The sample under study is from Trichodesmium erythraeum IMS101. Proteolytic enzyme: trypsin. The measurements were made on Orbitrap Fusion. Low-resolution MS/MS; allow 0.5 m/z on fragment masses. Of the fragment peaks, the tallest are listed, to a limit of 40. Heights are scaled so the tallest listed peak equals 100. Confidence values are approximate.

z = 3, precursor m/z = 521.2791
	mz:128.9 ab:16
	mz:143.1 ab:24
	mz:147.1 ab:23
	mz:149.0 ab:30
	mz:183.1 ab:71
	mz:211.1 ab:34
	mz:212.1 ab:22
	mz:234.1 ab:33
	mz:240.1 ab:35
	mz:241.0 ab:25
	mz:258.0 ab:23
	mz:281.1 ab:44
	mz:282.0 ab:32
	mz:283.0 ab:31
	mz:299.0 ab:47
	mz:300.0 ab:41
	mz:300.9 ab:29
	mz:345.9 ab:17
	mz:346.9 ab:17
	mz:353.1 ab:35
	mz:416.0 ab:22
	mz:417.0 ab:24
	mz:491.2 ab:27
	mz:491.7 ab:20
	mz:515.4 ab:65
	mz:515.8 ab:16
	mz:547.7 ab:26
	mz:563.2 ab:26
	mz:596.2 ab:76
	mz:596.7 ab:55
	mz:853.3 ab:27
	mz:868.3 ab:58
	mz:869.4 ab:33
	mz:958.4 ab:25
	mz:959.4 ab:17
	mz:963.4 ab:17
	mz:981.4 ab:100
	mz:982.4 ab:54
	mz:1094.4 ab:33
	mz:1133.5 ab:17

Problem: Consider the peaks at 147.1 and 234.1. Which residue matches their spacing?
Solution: They sit 87.0 apart, and that matches serine (S) (residue mass 87.0).

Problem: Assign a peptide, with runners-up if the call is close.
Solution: QELPILSDRFESK - 0.99

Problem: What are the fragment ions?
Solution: y8 = 981.4, y10++ = 596.2, precursor-H2O+++ = 515.4, y7 = 868.3, y8 isotope = 982.4, b3-H2O = 353.1, b2-H2O = 240.1, y7 isotope = 869.4, y2 = 234.1, y9 = 1094.4, y8++ = 491.2, b5-H2O = 563.2, y9++ = 547.7, b2 = 258.0, y1 = 147.1, y8-H2O = 963.4, y1-H2O = 128.9

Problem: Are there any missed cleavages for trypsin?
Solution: The count is 1, after R9.

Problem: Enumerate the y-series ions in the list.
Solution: y1, y2, y7, y8, y9 and y10.

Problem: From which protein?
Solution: Cytochrome b559 subunit alpha (psbE, Q10YT0), residues 62 to 74.

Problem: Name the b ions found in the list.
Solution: b2.